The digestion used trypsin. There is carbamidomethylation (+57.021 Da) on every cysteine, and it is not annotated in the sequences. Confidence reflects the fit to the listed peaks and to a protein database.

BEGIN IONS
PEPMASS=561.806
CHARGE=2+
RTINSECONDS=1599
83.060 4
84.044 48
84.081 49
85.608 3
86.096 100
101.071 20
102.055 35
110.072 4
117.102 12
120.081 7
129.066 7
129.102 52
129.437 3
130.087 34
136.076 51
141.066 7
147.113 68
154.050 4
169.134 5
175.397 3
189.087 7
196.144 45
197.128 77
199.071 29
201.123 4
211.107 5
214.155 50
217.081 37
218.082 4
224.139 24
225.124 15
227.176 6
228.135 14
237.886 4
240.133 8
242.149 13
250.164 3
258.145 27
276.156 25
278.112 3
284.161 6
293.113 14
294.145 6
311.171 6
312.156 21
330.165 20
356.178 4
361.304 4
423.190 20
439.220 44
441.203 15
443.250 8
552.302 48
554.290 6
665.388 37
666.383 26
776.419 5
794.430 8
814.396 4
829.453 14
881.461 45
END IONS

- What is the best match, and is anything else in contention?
  QLSEILYEK, very high

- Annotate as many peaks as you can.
  147.113 is y1, 276.156 is y2, 439.220 is y3, 552.302 is y4, 665.388 is y5, 794.430 is y6, 881.461 is y7, 242.149 is b2, 129.102 is y1-H2O, 130.087 is y1-NH3, 258.145 is y2-H2O, 776.419 is y6-H2O, 224.139 is b2-H2O, 225.124 is b2-NH3, 311.171 is b3-H2O, 312.156 is b3-NH3, 441.203 is b4-NH3, 666.383 is b6-H2O, 829.453 is b7-H2O, 101.071 is a1, 214.155 is a2, 189.087 is int SE-CO, 199.071 is int SE-H2O, 201.123 is int LS, 217.081 is int SE, 227.176 is int IL, 293.113 is int YE, 330.165 is int LSE, 443.250 is int LSEI, 84.044 is imm(E-H2O), 84.081 is imm(K-NH3), 86.096 is imm(L/I), 102.055 is imm(E), 136.076 is imm(Y)

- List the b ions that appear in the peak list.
  b2.

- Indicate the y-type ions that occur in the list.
  y1, y2, y3, y4, y5, y6 and y7.